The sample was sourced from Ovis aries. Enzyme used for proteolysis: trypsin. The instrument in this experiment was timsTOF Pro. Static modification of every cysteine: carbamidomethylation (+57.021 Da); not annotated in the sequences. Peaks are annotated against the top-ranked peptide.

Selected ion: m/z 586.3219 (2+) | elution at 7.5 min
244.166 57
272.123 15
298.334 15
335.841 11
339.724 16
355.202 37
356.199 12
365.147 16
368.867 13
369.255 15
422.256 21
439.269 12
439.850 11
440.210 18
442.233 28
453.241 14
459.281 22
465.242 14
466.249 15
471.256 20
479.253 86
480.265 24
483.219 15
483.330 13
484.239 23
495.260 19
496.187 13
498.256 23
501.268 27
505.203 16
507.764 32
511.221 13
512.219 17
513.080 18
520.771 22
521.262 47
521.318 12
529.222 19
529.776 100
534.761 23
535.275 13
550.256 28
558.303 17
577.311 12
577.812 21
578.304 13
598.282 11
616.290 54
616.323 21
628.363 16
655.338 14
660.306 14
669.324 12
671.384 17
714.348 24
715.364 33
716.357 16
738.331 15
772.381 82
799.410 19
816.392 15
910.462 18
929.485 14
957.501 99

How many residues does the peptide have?
The peptide has 11 residues.

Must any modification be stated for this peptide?
No.

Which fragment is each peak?
244.17 is y2; 501.27 is y4; 616.29 is y5; 715.36 is y6; 772.38 is y7; 957.50 is y9; 479.25 is y9^2+; 529.78 is y10^2+; 355.20 is y3-H2O; 484.24 is y4-NH3; 598.28 is y5-H2O; 442.23 is y8-NH3^2+; 520.77 is y10-H2O^2+; 521.26 is y10-NH3^2+; 439.27 is b5-H2O; 910.46 is b9-H2O; 577.31 is p-H2O^2+; 577.81 is p-NH3^2+; 272.12 is GVD internal

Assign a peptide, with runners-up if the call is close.
LTGKGVDQEPK [99%]

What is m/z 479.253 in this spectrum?
For m/z 479.253, the assignment is y9^2+: the last 9 residues (GKGVDQEPK), charge 2+.

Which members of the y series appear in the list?
y2, y4, y5, y6, y7, y9 and y10.

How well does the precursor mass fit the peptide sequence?
Error in ppm: +4.1 (calculated m/z 586.3195).